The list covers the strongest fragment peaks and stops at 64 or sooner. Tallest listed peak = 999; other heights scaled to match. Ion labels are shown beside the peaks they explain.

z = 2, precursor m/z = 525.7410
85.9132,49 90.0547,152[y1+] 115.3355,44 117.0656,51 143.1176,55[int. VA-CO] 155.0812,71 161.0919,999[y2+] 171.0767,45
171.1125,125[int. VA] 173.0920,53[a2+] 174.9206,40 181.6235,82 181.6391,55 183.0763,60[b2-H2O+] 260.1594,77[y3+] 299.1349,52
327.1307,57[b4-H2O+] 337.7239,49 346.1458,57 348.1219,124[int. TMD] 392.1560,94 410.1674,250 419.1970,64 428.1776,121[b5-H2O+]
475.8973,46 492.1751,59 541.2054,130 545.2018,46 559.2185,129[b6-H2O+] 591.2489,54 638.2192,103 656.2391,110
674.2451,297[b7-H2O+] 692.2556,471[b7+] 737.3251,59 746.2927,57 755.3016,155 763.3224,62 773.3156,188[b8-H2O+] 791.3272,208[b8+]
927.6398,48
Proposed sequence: EAGSTMDVVAA, 0.90
Elemental formula: C42H71N11O18S
Precursor error: -2.4 ppm
Share of listed intensity explained: 62%
Protein: Triosephosphate isomerase, cytosolic (CTIMC, P48491)
Residues: 136-146
Neutral mass: 1049.467 Da
Cleavage: one end was not made by the enzyme
Order not fixed by the main ion series: E1-D7

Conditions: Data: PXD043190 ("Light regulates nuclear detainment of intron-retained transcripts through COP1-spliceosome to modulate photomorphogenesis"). The specimen is from Arabidopsis thaliana. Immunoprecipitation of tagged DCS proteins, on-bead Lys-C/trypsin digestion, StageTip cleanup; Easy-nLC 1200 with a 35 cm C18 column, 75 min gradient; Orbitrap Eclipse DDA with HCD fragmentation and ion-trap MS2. Recorded for this sample: genotype: DCS2 overexpression (YFP tag); treatment: immunoprecipitation bait DCS2 (YFP tag). Digestion protease: trypsin. Which fragmentation method? HCD.